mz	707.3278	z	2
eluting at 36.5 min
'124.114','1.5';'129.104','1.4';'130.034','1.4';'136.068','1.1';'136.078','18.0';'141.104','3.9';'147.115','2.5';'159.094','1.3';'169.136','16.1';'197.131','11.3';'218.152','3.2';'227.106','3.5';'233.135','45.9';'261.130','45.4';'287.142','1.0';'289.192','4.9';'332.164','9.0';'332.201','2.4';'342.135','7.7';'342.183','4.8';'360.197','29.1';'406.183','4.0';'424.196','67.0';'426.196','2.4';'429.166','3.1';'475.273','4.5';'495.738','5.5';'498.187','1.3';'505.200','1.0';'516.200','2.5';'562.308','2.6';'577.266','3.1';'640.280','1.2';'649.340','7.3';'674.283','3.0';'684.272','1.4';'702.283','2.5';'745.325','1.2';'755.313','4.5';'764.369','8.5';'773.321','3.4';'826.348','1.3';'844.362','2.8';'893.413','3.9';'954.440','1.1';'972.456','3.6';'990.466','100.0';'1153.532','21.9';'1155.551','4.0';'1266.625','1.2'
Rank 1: M[+15.9949]LYPEDSSWAAK
Assignment confidence: 0.99
Next best: none in contention
Theoretical neutral mass: 1412.6282 Da; Share of listed intensity explained: 86%; Cleavages seen: 11 of 11; From protein: SAM pointed domain-containing Ets transcription factor (SPDEF, O95238); Species: Homo sapiens; Observed mass: 1412.641 Da; Stretches of unproven order: none
Annotation:
- 147.115: y1
- 218.152: y2
- 289.192: y3
- 475.273: y4
- 562.308: y5
- 649.340: y6
- 764.369: y7
- 893.413: y8
- 990.466: y9
- 495.738: y9 2+
- 1153.532: y10
- 577.266: y10 2+
- 1266.625: y11
- 261.130: b2
- 424.196: b3
- 129.104: y1-H2O
- 972.456: y9-H2O
- 197.131: b2-CH4SO
- 360.197: b3-CH4SO
- 406.183: b3-H2O
- 233.135: a2
- 227.106: int PE
- 342.135: int PED
- 429.166: int PEDS
- 505.200: int YPED
- 516.200: int PEDSS
- 702.283: int PEDSSW
- 136.078: imm(Y)
- 159.094: imm(W)

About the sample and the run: The sample originates from Homo sapiens. The experiment used HCD for fragmentation.